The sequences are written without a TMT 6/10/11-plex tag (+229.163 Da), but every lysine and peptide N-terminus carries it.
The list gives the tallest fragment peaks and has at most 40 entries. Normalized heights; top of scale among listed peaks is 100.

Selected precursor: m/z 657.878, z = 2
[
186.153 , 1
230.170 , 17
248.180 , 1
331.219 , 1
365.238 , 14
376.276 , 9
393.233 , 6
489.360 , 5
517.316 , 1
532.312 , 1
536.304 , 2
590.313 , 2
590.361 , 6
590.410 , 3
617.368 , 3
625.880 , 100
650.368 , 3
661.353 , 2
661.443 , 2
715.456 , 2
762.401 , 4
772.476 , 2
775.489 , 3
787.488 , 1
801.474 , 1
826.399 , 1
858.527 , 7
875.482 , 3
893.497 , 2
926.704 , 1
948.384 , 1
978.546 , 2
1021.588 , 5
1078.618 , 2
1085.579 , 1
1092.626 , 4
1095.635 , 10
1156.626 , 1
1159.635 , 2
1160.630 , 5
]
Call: YM(ox)NATLK
Confidence: 99%
Could also be: none
PTMs: oxidation on M2 | Formula: C53[13C]8H101N11[15N]2O16S | Calculated monoisotopic mass: 1313.7419 Da | Share of listed intensity explained: 74% | Precursor neutral mass: 1313.741 Da | Order taken from the database: none
Matched peaks:
[
186.153 , 1 (none)
230.170 , 17 (tag ion)
248.180 , 1 (none)
331.219 , 1 (none)
365.238 , 14 (a(1))
376.276 , 9 (y(1))
393.233 , 6 (b(1))
489.360 , 5 (y(2))
517.316 , 1 (none)
532.312 , 1 (none)
536.304 , 2 (none)
590.313 , 2 (b(3)-CH4SO)
590.361 , 6 (none)
590.410 , 3 (y(3))
617.368 , 3 (none)
625.880 , 100 (prec-CH4SO²⁺)
650.368 , 3 (none)
661.353 , 2 (b(4)-CH4SO)
661.443 , 2 (y(4))
715.456 , 2 (none)
762.401 , 4 (b(5)-CH4SO)
772.476 , 2 (none)
775.489 , 3 (y(5))
787.488 , 1 (none)
801.474 , 1 (none)
826.399 , 1 (b(5))
858.527 , 7 (y(6)-CH4SO)
875.482 , 3 (b(6)-CH4SO)
893.497 , 2 (none)
926.704 , 1 (none)
948.384 , 1 (none)
978.546 , 2 (none)
1021.588 , 5 (none)
1078.618 , 2 (none)
1085.579 , 1 (none)
1092.626 , 4 (none)
1095.635 , 10 (none)
1156.626 , 1 (none)
1159.635 , 2 (none)
1160.630 , 5 (none)
]

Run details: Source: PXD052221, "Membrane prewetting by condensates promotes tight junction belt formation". The sample comes from Canis lupus familiaris. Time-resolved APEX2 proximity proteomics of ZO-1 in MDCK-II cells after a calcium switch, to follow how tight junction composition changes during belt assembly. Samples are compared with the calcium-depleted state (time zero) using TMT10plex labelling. Enzyme used for proteolysis: trypsin. The spectra were recorded on Orbitrap Fusion Lumos.